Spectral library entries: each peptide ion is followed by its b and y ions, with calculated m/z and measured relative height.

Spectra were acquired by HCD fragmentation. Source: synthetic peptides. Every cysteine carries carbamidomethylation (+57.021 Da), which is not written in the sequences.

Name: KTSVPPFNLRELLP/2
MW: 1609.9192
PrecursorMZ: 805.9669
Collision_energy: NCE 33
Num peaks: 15
116.0706 170 y1
229.1547 50 y2
230.1499 90 b2
416.2504 180 b4
549.8190 40 y9(2+)
598.3453 400 y10(2+)
691.8932 50 b12(2+)
740.4665 30 y6
748.4352 120 b13(2+)
854.5094 40 y7
984.5513 40 b9
1098.6306 210 y9
1195.6833 999 y10
1381.7838 80 y12
1382.7791 40 b12

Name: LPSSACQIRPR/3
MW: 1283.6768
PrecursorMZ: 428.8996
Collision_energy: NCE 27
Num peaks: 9
175.1190 10 y1
211.1441 40 b2
272.1717 20 y2
385.2082 30 b4
415.2267 20 y6(2+)
450.7452 50 y7(2+)
494.2613 270 y8(2+)
537.7773 999 y9(2+)
586.3036 689 y10(2+)

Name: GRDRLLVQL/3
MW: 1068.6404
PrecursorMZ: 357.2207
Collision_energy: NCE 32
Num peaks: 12
132.1019 270 y1
214.1299 30 b2
243.1326 559 b4(2+)
299.6746 310 b5(2+)
329.1568 50 b3
356.2166 999 b6(2+)
405.7509 360 b7(2+)
469.7802 160 b8(2+)
485.2579 20 b4
598.3420 30 b5
711.4260 120 b6
810.4944 30 b7

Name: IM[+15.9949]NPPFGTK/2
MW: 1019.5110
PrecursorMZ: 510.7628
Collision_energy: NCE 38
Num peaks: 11
147.1128 120 y1
248.1605 40 y2
261.1267 180 b2
305.1819 110 y3
323.6816 30 y6(2+)
375.1697 30 b3
452.2504 90 y4
549.3031 380 y5
646.3559 999 y6
760.3988 160 y7
907.4342 40 y8